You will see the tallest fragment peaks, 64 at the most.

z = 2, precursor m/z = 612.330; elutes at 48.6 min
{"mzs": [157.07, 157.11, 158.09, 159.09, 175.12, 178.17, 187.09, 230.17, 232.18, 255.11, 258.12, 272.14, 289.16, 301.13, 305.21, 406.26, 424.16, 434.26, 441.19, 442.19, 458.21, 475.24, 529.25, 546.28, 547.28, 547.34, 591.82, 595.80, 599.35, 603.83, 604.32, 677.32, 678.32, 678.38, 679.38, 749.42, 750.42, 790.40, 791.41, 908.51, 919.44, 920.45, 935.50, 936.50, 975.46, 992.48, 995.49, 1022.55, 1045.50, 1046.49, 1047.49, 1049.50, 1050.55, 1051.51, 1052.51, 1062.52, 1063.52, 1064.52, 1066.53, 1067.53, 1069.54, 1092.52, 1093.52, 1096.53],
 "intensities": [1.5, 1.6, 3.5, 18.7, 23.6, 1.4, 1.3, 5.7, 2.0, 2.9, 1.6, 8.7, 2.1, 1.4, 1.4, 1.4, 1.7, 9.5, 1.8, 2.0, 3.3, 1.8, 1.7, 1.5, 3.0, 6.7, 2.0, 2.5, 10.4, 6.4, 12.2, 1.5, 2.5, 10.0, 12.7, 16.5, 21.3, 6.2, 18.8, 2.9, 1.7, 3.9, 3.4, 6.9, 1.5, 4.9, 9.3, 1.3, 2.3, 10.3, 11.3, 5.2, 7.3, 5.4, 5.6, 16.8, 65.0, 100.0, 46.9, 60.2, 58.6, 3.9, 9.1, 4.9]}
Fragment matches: {"157.11": "y(1)-H2O", "158.09": "y(1)-NH3", "159.09": "immonium W", "175.12": "y(1)", "272.14": "y(2)-NH3", "289.16": "y(2)", "305.21": "whole tag", "406.26": "a(1)", "434.26": "b(1)", "458.21": "y(3)-NH3", "475.24": "y(3)", "529.25": "y(4)-NH3", "546.28": "y(4)", "547.34": "b(2)", "677.32": "y(5)", "678.38": "b(3)", "749.42": "b(4)", "790.40": "y(6)", "935.50": "b(5)"}
Shortlist:
1. [TMTpro]-ELMAWNR (confidence 99%)
Chemical formula: C48[13C]7H87N13[15N]2O14S; Monoisotopic mass: 1222.6453 Da; Explained intensity: 18%; Bonds covered: 6 of 6; Protein's organism: Mus musculus; Observed mass: 1222.645 Da; Residues whose order the peaks leave open: none

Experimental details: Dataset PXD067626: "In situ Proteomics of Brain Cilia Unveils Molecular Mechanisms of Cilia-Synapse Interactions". The sample was sourced from Mus musculus. Cleaved with trypsin. Fragmentation | HCD.